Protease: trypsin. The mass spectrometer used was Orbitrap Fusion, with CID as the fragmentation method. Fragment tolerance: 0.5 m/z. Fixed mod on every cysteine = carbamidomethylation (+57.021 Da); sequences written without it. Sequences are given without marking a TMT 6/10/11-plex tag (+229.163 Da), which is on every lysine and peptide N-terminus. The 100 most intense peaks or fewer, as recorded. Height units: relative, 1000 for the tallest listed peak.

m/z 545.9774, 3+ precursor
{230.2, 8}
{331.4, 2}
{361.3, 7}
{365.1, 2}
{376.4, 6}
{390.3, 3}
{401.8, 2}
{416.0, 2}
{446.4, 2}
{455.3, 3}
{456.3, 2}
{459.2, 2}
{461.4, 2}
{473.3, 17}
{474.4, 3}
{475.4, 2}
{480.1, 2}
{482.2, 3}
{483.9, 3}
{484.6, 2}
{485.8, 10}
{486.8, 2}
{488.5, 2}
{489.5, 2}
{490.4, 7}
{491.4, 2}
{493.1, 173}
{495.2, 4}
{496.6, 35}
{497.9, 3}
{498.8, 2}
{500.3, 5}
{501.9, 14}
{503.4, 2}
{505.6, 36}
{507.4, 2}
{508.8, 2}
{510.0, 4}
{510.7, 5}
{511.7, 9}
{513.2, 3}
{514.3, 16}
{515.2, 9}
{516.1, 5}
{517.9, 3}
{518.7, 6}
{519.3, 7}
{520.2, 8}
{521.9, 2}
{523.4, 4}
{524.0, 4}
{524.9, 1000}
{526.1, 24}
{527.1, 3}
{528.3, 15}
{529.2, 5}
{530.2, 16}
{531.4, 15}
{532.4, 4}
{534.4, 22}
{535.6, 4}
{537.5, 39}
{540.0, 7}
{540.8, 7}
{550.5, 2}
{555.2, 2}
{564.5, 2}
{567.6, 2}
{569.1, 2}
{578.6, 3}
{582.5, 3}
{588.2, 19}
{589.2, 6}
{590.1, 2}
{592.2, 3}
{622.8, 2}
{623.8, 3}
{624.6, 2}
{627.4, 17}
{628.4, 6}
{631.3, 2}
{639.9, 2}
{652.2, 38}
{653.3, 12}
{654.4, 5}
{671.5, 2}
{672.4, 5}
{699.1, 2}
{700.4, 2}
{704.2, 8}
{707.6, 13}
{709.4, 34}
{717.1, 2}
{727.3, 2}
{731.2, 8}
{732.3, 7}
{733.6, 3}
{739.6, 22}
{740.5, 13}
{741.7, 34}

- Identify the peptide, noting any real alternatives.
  {"CM[Oxidation]DKPGPK": "99%"}

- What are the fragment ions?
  [(493.1, "y5++"), (652.2, "b3+"), (653.3, "b3+ isotope")]

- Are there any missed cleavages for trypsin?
  Count: 0.

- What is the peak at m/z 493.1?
  The peak at m/z 493.1 belongs to y5++, i.e. the last 5 residues (KPGPK), charge 2+.

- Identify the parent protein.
  Mitochondrial import inner membrane translocase subunit Tim8 A (TIMM8A, O60220), residues 47 to 54.

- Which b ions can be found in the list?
  b3.